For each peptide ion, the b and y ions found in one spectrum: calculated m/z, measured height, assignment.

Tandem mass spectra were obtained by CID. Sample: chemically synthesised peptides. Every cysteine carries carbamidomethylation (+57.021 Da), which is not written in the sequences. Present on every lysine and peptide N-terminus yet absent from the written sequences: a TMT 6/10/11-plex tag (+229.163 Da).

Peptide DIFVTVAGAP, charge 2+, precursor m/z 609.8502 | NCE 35
[458.281]=33 b2;
[704.418]=33 b4;
[904.534]=50 b6;
[975.571]=33 b7;
[1103.630]=100 b9

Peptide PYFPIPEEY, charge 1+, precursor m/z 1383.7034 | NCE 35
[490.286]=18 b2;
[537.219]=6 y4;
[637.355]=55 b3;
[734.407]=16 b4;
[747.356]=5 y6;
[847.492]=100 b5;
[894.424]=6 y7;
[1073.587]=19 b7;
[1202.630]=43 b8

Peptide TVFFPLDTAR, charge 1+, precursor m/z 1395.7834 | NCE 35
[430.286]=7 b2;
[462.231]=2 y4;
[577.355]=31 b3;
[672.367]=9 y6;
[724.423]=53 b4;
[819.436]=9 y7;
[821.476]=4 b5;
[934.560]=11 b6;
[966.504]=7 y8;
[1049.587]=100 b7;
[1065.573]=5 y9;
[1150.635]=13 b8;
[1221.672]=27 b9

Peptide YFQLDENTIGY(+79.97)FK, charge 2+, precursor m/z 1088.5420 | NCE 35
[376.276]=30 y1;
[393.234]=16 b1;
[519.267]=1 y6^2+;
[523.344]=14 y2;
[540.302]=12 b2;
[576.289]=2 y7^2+;
[668.361]=36 b3;
[698.323]=1 y9^2+;
[754.865]=8 y10^2+;
[766.374]=12 y3;
[781.445]=27 b4;
[818.895]=15 y11^2+;
[823.395]=55 y4;
[892.429]=4 y12^2+;
[896.472]=100 b5;
[936.479]=23 y5;
[1025.514]=79 b6;
[1037.527]=35 y6;
[1139.557]=19 b7;
[1151.570]=29 y7;
[1240.605]=18 b8;
[1280.613]=22 y8;
[1353.689]=22 b9;
[1395.640]=23 y9;
[1410.710]=10 b10;
[1508.724]=17 y10;
[1636.782]=7 y11;
[1653.740]=9 b11;
[1783.851]=8 y12;
[1800.808]=8 b12

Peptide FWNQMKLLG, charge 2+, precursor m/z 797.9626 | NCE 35
[377.239]=13 b1;
[563.318]=9 b2;
[647.363]=70 b6^2+;
[659.465]=12 y4;
[677.361]=9 b3;
[703.905]=100 b7^2+;
[760.447]=66 b8^2+;
[790.506]=6 y5;
[805.419]=5 b4;
[918.564]=7 y6;
[936.460]=7 b5;
[1032.607]=13 y7;
[1218.687]=19 y8

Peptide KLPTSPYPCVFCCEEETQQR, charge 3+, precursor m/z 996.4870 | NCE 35
[294.218]=2 b1^2+;
[303.178]=3 y2;
[350.760]=4 b2^2+;
[399.286]=1 b3^2+;
[431.236]=8 y3;
[449.810]=10 b4^2+;
[493.326]=26 b5^2+;
[532.284]=21 y4;
[540.225]=2 y8^2+;
[541.852]=5 b6^2+;
[587.428]=16 b1;
[620.240]=3 y9^2+;
[623.384]=100 b7^2+;
[661.326]=18 y5;
[671.910]=7 b8^2+;
[693.774]=2 y10^2+;
[700.512]=26 b2;
[743.308]=2 y11^2+;
[751.926]=45 b9^2+;
[790.369]=20 y6;
[801.460]=46 b10^2+;
[823.324]=1 y12^2+;
[871.850]=72 y13^2+;
[874.994]=24 b11^2+;
[898.613]=9 b4;
[919.412]=13 y7;
[953.382]=9 y14^2+;
[955.009]=12 b12^2+;
[985.645]=21 b5;
[1001.908]=1 y15^2+;
[1035.025]=5 b13^2+;
[1045.424]=4 y16^2+;
[1079.442]=25 y8;
[1082.697]=2 b6;
[1099.546]=17 b14^2+;
[1144.474]=7 y18^2+;
[1164.067]=25 b15^2+;
[1201.016]=4 y19^2+;
[1228.589]=30 b16^2+;
[1239.473]=39 y9;
[1245.761]=85 b7;
[1279.113]=10 b17^2+;
[1342.813]=7 b8;
[1386.541]=67 y10;
[1407.171]=13 b19^2+;
[1485.610]=20 y11;
[1502.844]=2 b9;
[1601.913]=6 b10;
[1645.640]=7 y12;
[1742.693]=41 y13;
[1748.981]=3 b11;
[1905.756]=3 y14